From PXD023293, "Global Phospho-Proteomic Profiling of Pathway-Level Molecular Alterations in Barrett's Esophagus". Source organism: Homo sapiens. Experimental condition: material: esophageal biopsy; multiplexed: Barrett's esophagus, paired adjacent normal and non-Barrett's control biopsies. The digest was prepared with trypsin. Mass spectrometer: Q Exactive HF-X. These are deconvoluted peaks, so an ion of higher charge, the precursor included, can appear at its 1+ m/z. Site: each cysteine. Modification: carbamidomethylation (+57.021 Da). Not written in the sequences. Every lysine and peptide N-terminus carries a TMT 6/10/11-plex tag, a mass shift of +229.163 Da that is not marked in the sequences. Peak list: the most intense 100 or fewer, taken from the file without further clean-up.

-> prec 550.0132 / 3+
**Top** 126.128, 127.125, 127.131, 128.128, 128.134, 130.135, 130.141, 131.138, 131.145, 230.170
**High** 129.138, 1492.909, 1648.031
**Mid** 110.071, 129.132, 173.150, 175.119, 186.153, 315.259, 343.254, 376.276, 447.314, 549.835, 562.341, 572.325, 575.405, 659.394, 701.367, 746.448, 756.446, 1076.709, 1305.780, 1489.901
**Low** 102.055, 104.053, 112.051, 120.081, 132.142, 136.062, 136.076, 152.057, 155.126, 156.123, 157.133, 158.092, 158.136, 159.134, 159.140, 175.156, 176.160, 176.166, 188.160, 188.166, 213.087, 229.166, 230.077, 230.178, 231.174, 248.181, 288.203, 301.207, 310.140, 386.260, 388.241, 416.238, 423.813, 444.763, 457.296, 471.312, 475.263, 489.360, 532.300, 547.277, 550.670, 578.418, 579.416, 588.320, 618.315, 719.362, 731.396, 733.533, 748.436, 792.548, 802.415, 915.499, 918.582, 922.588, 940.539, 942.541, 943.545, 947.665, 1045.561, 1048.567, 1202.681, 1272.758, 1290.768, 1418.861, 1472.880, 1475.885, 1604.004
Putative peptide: LNDETIKK
Probability: 0.99
Formula: C65[13C]12H133N14[15N]3O21
Calculated monoisotopic mass: 1647.0176 Da
Mass error: +0.1 ppm
Cleavages seen: 7 of 7
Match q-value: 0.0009
Source protein: E3 ubiquitin-protein ligase MYCBP2 (MYCBP2, O75592)
Position in protein: 2517-2524
Neutral mass: 1647.018 Da
Marked peaks:
102.055,E immonium
126.128,reporter ion
127.125,reporter ion
127.131,reporter ion
128.128,reporter ion
128.134,reporter ion
129.132,reporter ion
129.138,reporter ion
130.135,reporter ion
130.141,reporter ion
131.138,reporter ion
131.145,reporter ion
132.142,reporter ion iso1
230.170,cleaved tag
231.174,cleaved tag iso1
315.259,a1
343.254,b1
376.276,y1
423.813,y3^2+
457.296,b2
572.325,b3
701.367,b4
733.533,y2
802.415,b5
915.499,b6
947.665,y4
1076.709,y5
1272.758,b7
1305.780,y7
1648.031,prec